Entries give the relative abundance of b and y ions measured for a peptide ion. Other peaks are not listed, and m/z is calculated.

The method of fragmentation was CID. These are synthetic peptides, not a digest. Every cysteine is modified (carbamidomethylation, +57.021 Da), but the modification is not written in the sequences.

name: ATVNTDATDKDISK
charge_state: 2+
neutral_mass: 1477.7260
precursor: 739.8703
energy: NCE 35
data:
  234.145: 164  # y2+
  347.229: 327  # y3+
  386.203: 73  # b4+
  462.256: 218  # y4+
  487.251: 54  # b5+
  496.748: 36  # y9++
  547.272: 127  # y10++
  566.759: 54  # b11++
  590.351: 599  # y5+
  602.278: 164  # b6+
  604.294: 781  # y11++
  653.828: 999  # y12++
  666.818: 36  # b13++
  673.315: 54  # b7+
  704.352: 254  # y13++
  705.378: 218  # y6+
  774.363: 18  # b8+
  806.425: 345  # y7+
  877.463: 763  # y8+
  889.390: 200  # b9+
  992.490: 672  # y9+
  1017.485: 36  # b10+
  1093.537: 472  # y10+
  1132.512: 581  # b11+
  1207.580: 363  # y11+
  1245.596: 436  # b12+
  1306.649: 73  # y12+
  1332.628: 127  # b13+

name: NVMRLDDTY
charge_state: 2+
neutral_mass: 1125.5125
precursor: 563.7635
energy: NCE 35
data:
  182.081: 220  # y1+
  214.119: 241  # b2+
  283.129: 187  # y2+
  345.159: 55  # b3+
  398.156: 77  # y3+
  473.227: 571  # b8++
  501.260: 121  # b4+
  506.742: 66  # y8++
  513.183: 33  # y4+
  614.344: 132  # b5+
  626.267: 88  # y5+
  729.371: 230  # b6+
  782.368: 154  # y6+
  844.398: 274  # b7+
  913.408: 999  # y7+
  945.446: 670  # b8+

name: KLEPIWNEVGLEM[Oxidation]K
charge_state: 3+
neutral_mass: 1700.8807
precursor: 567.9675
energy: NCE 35
data:
  242.186: 10  # b2+
  294.148: 30  # y2+
  297.152: 20  # y5++
  346.686: 150  # y6++
  371.229: 160  # b3+
  384.226: 30  # b6++
  411.207: 20  # y7++
  423.191: 100  # y3+
  441.248: 30  # b7++
  468.282: 90  # b4+
  505.769: 310  # b8++
  536.275: 90  # y4+
  555.303: 999  # b9++
  561.268: 70  # y9++
  581.366: 130  # b5+
  583.814: 80  # b10++
  593.296: 959  # y5+
  640.356: 240  # b11++
  666.337: 160  # y11++
  692.365: 300  # y6+
  704.877: 60  # b12++
  730.858: 20  # y12++
  767.445: 100  # b6+
  778.395: 80  # b13++
  821.407: 70  # y7+
  881.488: 30  # b7+
  935.450: 40  # y8+
  1010.531: 150  # b8+

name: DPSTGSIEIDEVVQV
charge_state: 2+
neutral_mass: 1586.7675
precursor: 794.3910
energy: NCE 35
data:
  246.145: 225  # y2+
  300.119: 25  # b3+
  345.213: 225  # y3+
  401.167: 50  # b4+
  444.282: 100  # y4+
  458.188: 75  # b5+
  545.220: 125  # b6+
  573.324: 100  # y5+
  658.304: 275  # b7+
  688.351: 350  # y6+
  787.347: 75  # b8+
  801.435: 25  # y7+
  900.431: 350  # b9+
  930.478: 175  # y8+
  1015.458: 175  # b10+
  1043.562: 75  # y9+
  1130.594: 75  # y10+
  1144.500: 225  # b11+
  1243.569: 800  # b12+
  1288.663: 25  # y12+
  1342.637: 999  # b13+

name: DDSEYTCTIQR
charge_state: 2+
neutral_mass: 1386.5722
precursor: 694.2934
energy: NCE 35
data:
  231.061: 30  # b2+
  303.178: 240  # y2+
  318.093: 60  # b3+
  416.262: 160  # y3+
  447.136: 160  # b4+
  471.229: 40  # y7++
  517.309: 320  # y4+
  535.750: 80  # y8++
  579.266: 320  # y9++
  610.199: 370  # b5+
  636.780: 130  # y10++
  677.340: 619  # y5+
  711.247: 150  # b6+
  778.388: 999  # y6+
  871.277: 130  # b7+
  941.451: 739  # y7+
  972.325: 70  # b8+
  1070.494: 100  # y8+
  1085.409: 170  # b9+
  1157.526: 30  # y9+
  1213.468: 170  # b10+

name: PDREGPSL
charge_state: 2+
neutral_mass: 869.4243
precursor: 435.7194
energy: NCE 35
data:
  132.102: 70  # y1+
  213.087: 100  # b2+
  219.134: 60  # y2+
  278.130: 100  # b5++
  316.187: 150  # y3+
  326.656: 220  # b6++
  369.188: 370  # b3+
  370.172: 999  # b7++
  373.208: 90  # y4+
  387.193: 30  # y7++
  498.231: 230  # b4+
  502.251: 30  # y5+
  555.252: 430  # b5+
  652.305: 70  # b6+
  658.352: 230  # y6+
  739.337: 400  # b7+
  773.379: 280  # y7+

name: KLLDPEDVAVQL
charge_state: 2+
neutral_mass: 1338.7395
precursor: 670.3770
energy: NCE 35
data:
  242.186: 170  # b2+
  260.160: 230  # y2+
  355.270: 40  # b3+
  359.229: 60  # y3+
  430.266: 70  # y4+
  470.297: 170  # b4+
  491.266: 130  # b9++
  529.334: 30  # y5+
  540.800: 599  # b10++
  604.830: 999  # b11++
  644.361: 10  # y6+
  696.393: 20  # b6+
  811.420: 60  # b7+
  870.457: 110  # y8+
  910.488: 220  # b8+
  981.525: 270  # b9+
  985.484: 50  # y9+
  1080.594: 809  # b10+
  1208.652: 10  # b11+

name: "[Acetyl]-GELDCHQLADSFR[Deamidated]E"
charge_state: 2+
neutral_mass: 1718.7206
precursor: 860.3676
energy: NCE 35
data:
  305.146: 80  # y2+
  342.166: 20  # b3+
  452.214: 50  # y3+
  457.193: 40  # b4+
  498.216: 10  # b8++
  533.735: 70  # b9++
  539.246: 70  # y4+
  552.259: 60  # y9++
  591.248: 30  # b10++
  617.224: 90  # b5+
  632.275: 70  # y10++
  634.764: 130  # b11++
  654.273: 270  # y5+
  689.788: 120  # y11++
  708.298: 140  # b12++
  725.310: 370  # y6+
  746.330: 70  # y12++
  754.282: 40  # b6+
  786.841: 210  # b13++
  810.852: 50  # y13++
  838.394: 999  # y7+
  882.341: 40  # b7+
  966.453: 150  # y8+
  995.425: 430  # b8+
  1066.462: 519  # b9+
  1103.512: 100  # y9+
  1181.489: 350  # b10+
  1268.521: 230  # b11+
  1378.569: 90  # y11+
  1415.590: 300  # b12+

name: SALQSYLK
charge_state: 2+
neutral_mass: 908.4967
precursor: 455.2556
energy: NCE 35
data:
  147.113: 200  # y1+
  159.076: 240  # b2+
  255.650: 30  # y4++
  260.197: 110  # y2+
  272.160: 170  # b3+
  319.679: 10  # y5++
  376.221: 869  # y6++
  400.219: 100  # b4+
  411.740: 70  # y7++
  423.260: 220  # y3+
  487.251: 30  # b5+
  510.292: 260  # y4+
  638.351: 599  # y5+
  650.314: 100  # b6+
  751.435: 999  # y6+
  763.398: 270  # b7+
  822.472: 30  # y7+

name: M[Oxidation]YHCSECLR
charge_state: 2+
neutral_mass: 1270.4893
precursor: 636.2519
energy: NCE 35
data:
  288.203: 13  # y2+
  311.106: 27  # b2+
  448.234: 173  # y3+
  481.203: 999  # y7++
  562.734: 53  # y8++
  577.276: 40  # y4+
  608.196: 80  # b4+
  664.308: 186  # y5+
  824.339: 493  # y6+
  961.398: 213  # y7+
  984.301: 13  # b7+
  1097.385: 40  # b8+
  1124.461: 27  # y8+

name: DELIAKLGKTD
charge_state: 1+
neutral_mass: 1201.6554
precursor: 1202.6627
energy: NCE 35
data:
  358.161: 196  # b3+
  420.209: 39  # y4+
  471.245: 274  # b4+
  533.293: 59  # y5+
  542.282: 353  # b5+
  661.388: 255  # y6+
  670.377: 176  # b6+
  732.425: 235  # y7+
  783.461: 999  # b7+
  840.483: 313  # b8+
  845.509: 39  # y8+
  958.593: 98  # y9+
  968.578: 353  # b9+
  1069.625: 118  # b10+
  1087.636: 196  # y10+